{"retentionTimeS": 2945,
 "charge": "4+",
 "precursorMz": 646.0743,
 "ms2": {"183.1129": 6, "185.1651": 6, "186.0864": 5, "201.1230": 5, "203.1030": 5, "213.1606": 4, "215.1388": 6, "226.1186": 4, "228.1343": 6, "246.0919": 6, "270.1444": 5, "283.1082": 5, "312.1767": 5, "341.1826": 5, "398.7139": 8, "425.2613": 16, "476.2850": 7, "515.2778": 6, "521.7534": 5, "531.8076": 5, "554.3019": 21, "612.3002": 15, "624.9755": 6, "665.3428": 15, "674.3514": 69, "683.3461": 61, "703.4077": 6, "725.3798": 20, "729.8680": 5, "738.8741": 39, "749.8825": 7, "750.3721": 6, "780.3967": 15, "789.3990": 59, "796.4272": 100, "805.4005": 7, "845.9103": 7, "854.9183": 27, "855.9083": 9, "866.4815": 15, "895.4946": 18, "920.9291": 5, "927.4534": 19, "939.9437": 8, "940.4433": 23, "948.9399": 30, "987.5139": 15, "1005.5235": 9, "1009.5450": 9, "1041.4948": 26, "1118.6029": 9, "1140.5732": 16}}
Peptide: AGVSSLAVGMMTEGTTNRDNLTLSR (prob. 0.90)
Modified residues: none
Chemical formula: C104H181N33O39S2
Theoretical neutral mass: 2580.2636 Da
Mass error: +1.7 ppm
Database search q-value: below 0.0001
Taxon: Caulobacter vibrioides
Observed mass: 2580.268 Da
Assigned peaks: b3 (228.1343), y4 (476.2850), b6 (515.2778), y12-H2O++ (665.3428), y12++ (674.3514), y6 (703.4077), y13-H2O++ (729.8680), y13++ (738.8741), y14-H2O++ (780.3967), y14++ (789.3990), y15-H2O++ (845.9103), y15++ (854.9183), b19++ (939.9437), y17-NH3++ (940.4433), y17++ (948.9399)
Likely co-fragmented peptide: KPDGDVLAMNVIEEIHR, charge 3, m/z 646.00; its peaks: y2 (312.1767), b3 (341.1826), y3 (425.2613), y4 (554.3019), b6 (612.3002), y5 (683.3461), b7 (725.3798), y6 (796.4272), y7 (895.4946), y8 (1009.5450), b11 (1140.5732)

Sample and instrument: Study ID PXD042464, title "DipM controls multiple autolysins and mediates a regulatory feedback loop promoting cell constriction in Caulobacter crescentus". Material from Caulobacter vibrioides was analysed. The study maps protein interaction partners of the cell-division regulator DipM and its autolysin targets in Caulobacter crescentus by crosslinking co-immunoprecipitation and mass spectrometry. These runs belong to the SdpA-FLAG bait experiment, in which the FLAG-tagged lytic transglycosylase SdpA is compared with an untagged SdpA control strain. Recorded for this sample: strain: NA1000 derivative; material: cells; extract: anti-FLAG co-immunoprecipitation after formaldehyde crosslinking. Proteins were proteolysed with trypsin. Fragmentation was carried out by HCD, with Q Exactive Plus as the instrument.